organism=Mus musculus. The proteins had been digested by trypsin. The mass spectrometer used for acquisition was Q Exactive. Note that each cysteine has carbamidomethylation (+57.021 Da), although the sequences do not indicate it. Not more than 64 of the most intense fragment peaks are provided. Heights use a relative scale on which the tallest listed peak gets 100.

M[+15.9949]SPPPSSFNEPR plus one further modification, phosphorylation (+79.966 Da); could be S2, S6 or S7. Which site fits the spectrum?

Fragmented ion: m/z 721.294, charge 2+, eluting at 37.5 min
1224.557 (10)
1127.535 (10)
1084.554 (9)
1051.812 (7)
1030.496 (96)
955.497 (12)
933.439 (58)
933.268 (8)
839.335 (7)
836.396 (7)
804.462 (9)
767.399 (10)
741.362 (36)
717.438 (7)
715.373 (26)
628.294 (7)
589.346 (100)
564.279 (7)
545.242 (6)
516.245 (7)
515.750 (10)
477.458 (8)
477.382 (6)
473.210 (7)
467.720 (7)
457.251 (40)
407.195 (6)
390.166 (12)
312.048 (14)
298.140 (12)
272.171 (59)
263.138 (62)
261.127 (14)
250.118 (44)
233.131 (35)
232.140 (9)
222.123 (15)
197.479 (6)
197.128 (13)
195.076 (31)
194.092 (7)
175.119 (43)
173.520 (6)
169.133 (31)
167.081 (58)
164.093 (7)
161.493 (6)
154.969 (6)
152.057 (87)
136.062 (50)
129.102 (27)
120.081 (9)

Site: S2. Peptide: M[+15.9949]S[+79.9663]PPPSSFNEPR. Fits S2, not S6: y(9) 2+ at 515.750, y(8) at 933.439 and y(9) at 1030.496. Supporting ion data: y(9) 2+ at 515.750, y(8) at 933.439 and y(9) at 1030.496. Fit: S2, not S7.

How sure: very strong, 99%
Marked peaks: Imm-F (120.081) | y(1) (175.119) | y(2) (272.171) | y(9) 2+ (515.750) | int. PPSSF (516.245) | y(10) 2+ (564.279) | y(7) (836.396) | y(8) (933.439) | y(9) (1030.496) | y(10) (1127.535)